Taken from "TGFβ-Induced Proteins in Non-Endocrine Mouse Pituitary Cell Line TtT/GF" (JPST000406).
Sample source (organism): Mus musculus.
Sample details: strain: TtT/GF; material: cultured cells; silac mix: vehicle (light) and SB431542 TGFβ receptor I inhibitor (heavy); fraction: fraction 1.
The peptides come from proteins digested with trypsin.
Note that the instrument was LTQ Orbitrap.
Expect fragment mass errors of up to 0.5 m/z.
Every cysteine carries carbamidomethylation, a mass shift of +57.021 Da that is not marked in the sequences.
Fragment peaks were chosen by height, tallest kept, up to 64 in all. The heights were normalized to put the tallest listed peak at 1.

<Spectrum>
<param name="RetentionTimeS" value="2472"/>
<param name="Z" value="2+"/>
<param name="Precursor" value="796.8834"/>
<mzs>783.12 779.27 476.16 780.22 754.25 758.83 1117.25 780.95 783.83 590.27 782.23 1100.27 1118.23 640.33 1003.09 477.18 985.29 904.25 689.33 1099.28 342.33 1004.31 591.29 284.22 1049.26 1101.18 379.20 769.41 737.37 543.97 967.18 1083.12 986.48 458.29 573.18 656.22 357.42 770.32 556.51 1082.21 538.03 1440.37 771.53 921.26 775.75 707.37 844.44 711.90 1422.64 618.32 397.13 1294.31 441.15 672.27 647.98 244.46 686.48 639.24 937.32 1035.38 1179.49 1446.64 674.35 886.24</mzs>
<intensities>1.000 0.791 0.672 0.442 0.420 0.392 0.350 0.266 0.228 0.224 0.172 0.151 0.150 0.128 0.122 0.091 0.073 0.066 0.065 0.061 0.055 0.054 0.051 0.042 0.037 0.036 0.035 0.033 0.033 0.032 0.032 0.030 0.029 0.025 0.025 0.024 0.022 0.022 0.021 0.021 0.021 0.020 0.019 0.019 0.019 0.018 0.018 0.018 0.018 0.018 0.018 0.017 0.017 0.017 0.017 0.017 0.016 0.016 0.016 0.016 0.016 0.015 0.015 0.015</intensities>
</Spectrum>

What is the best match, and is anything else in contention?
AVEDEQMTVNPPEK[Label:13C(6)] (prob. 99%)

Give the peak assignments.
379.20 → y3
476.16 → y4
590.27 → y5
689.33 → y6
543.97 → b5
904.25 → b8
1117.25 → b10
458.29 → y4-H2O
573.18 → y5-NH3
886.24 → b8-H2O
985.29 → b9-H2O
1099.28 → b10-H2O
1100.27 → b10-NH3
477.18 → y4 M+1
591.29 → y5 M+1
986.48 → b9-H2O M+1
1101.18 → b10-NH3 M+1
1118.23 → b10 M+1

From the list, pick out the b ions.
b5, b8 and b10.